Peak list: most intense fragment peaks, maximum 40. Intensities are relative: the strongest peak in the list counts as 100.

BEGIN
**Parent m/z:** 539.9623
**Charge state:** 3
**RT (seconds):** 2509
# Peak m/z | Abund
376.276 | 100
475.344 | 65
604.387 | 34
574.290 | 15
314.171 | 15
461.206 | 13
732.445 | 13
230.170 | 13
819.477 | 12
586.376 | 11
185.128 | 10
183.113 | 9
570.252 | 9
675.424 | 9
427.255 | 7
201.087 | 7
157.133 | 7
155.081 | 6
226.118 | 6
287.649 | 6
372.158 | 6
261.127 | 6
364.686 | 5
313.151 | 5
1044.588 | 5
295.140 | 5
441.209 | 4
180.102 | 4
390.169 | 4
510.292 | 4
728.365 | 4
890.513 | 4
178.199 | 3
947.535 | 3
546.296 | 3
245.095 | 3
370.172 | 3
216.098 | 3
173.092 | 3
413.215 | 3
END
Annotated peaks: 376.276 y1; 475.344 y2; 604.387 y3; 675.424 y4; 732.445 y5; 819.477 y6; 890.513 y7; 947.535 y8; 1044.588 y9; 185.128 b2; 314.171 b3; 427.255 b4; 574.290 b5; 728.365 b7; 586.376 y3-H2O; 510.292 b5-CH4SO; 157.133 a2; 546.296 a5; 155.081 internal PG; 173.092 internal AE-CO; 201.087 internal AE; 216.098 internal GAS; 226.118 internal PGA; 245.095 internal M[Oxidation]P; 261.127 internal LM[Oxidation]; 313.151 internal PGAS; 370.172 internal PGASG; 372.158 internal ELM[Oxidation]-H2O; 390.169 internal ELM[Oxidation]; 441.209 internal PGASGA; 461.206 internal AELM[Oxidation]; 230.170 intact tag
Peptide call: IAELM[Oxidation]PGASGAEVK[TMT6plex] (confidence 99%)
Modified residues: oxidation on M5 and a TMT 6/10/11-plex tag on K14
Theoretical neutral mass: 1616.8646 Da
Bonds covered: 12 of 13
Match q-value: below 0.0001
Protein: 26S proteasome regulatory subunit 8 (Psmc5, P62196)
Location: 347-360
Taxon: Mus musculus

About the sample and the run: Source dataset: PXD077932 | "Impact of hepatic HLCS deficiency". Derived from Mus musculus. Study of how liver-specific loss of the biotin ligase Hlcs, which removes all biotin-dependent carboxylation, changes the liver proteome. Livers of 24 h fasted Hlcs floxed mice injected with eGFP (control) or iCre virus were pooled in one TMT 10-plex set and fractionated into 24 fractions. Sample conditions: run type: fraction series; material: liver; genotype: Hlcs floxed; time: 24 h fasted; tmt mix: eGFP-injected control and iCre-injected Hlcs liver knockout; fraction: 23. Protein digestion was performed with trypsin. Setup: Orbitrap Fusion Lumos, HCD.